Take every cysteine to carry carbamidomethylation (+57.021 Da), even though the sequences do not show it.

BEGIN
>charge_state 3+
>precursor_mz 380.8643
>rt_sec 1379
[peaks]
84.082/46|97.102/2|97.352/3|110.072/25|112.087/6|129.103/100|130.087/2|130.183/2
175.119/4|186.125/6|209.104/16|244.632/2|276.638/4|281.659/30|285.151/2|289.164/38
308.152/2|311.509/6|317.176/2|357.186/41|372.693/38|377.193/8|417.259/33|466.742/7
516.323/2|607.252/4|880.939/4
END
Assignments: y1 +R 175.119, y3 +GG 289.164, y4 +K 417.259, y5 +V 516.323, y9 2+ 466.742, y10 3+ +H 357.186, b2 +AH 209.104, b6-H2O 607.252, imm. K-NH3 84.082, imm. H 110.072, imm. R-NH3 112.087
Call: AHEESAVKGGR
How sure: 99%
PTMs: none; Precursor error: +2.4 ppm; Explained intensity: 51%; Source protein: Recombinase-related protein (PP_1118, Q88NT6); Protein positions: 142-152; Neutral mass: 1139.571 Da

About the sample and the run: Taxonomy: Pseudomonas putida KT2440. Sample details: strain: PaW85 (KT2440 isogenic); material: whole cells; genotype: wild type; medium: M9 glucose + casamino acids; time: mid-log phase. Enzymatic digestion was performed using trypsin. Measured on LTQ Orbitrap XL.